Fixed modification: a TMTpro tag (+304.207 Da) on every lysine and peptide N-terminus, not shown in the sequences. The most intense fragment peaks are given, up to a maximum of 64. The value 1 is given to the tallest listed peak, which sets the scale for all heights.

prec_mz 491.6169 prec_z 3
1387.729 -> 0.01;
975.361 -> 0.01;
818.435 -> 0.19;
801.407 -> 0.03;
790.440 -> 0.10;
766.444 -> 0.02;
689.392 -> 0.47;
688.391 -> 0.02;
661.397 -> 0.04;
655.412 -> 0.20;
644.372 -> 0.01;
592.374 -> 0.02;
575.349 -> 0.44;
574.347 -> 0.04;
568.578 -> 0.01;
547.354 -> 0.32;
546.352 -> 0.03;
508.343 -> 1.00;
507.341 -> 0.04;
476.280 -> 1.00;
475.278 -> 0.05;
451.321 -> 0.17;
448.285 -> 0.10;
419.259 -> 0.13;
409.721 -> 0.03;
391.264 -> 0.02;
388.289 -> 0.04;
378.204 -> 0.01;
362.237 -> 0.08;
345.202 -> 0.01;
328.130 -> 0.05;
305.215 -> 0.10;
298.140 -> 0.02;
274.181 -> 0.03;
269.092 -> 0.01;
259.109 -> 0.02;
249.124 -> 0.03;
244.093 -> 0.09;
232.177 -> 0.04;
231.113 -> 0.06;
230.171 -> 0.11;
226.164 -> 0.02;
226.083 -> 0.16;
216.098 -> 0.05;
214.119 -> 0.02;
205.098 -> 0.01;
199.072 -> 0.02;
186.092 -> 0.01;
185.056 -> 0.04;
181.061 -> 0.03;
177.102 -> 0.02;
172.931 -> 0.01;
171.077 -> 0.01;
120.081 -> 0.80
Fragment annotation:
451.321	y1
226.164	y1++
508.343	y2
655.412	y3
362.237	b1
419.259	b2
476.280	b3
575.349	b4
689.392	b5
818.435	b6
766.444	y4-H2O
801.407	b6-NH3
391.264	a2
448.285	a3
547.354	a4
661.397	a5
790.440	a6
177.102	FG-CO internal
205.098	FG internal
214.119	VN internal
216.098	NE-CO internal
226.083	NE-H2O internal
244.093	NE internal
120.081	immonium F
305.215	intact tag
Peptide candidates:
1. GGGVNEFGK (high)
Monoisotopic mass: 1471.8280 Da
Precursor error: +0.6 ppm
Bonds covered: 8 of 8
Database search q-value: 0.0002
Neutral mass: 1471.829 Da

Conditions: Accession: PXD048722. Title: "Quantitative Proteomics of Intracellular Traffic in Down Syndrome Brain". Derived from Mus musculus. Cortex synaptic (Triton-insoluble) fraction; urea/thiourea extraction, barocycler trypsin digestion, TMTpro 16plex labelling, high-pH reversed-phase fractionation with concatenation; nanoLC C18 on Orbitrap Eclipse with FAIMS (CV -45/-60/-75), HCD MS2. Experimental condition: strain: Ts65Dn x B6C3F1 offspring; material: cerebral cortex synaptic fraction; extract: Triton-insoluble synaptic fraction. Proteins were digested with trypsin.